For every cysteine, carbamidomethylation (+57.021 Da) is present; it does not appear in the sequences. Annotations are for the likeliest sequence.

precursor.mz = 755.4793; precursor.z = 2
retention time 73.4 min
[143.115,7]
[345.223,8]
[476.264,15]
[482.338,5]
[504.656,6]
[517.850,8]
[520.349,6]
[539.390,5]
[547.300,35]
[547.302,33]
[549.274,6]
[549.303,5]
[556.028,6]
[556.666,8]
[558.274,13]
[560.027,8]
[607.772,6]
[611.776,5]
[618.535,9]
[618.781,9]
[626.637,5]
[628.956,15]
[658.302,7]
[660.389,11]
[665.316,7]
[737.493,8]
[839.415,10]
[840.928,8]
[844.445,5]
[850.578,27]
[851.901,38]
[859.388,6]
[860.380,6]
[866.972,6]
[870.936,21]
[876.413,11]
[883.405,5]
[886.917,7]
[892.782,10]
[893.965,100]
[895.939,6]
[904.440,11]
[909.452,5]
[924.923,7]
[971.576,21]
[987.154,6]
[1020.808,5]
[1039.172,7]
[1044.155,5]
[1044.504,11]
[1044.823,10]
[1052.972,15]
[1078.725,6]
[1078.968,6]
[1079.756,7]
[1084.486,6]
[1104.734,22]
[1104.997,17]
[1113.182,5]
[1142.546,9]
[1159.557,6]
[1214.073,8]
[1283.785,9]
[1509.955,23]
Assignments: y3 +IGR (345.223), y4 +M (476.264), y5 +A (547.302), y6 +I (660.389), y9 +PTI (971.576), y12 +AKL (1283.785), b5 (539.390), b7 +PT (737.493), b8 +I (850.578), b9^2+ +I (482.338), b10^2+ +A (517.850), precursor (1509.955)
Possible identities:
  LIAKLPTIIAMIGR, near certain, 99%
Backbone bonds with an ion: 7 of 13
Neutral mass: 1508.944 Da
Order not fixed by the main ion series: A3-L5, P6-T7, I12-R14

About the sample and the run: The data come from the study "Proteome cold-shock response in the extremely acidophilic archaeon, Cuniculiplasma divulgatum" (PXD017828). The sample comes from Cuniculiplasma divulgatum. Sample details: strain: S5 (JCM 30642T); material: cells; medium: modified DSMZ medium 88. Peptides were generated by digestion with trypsin.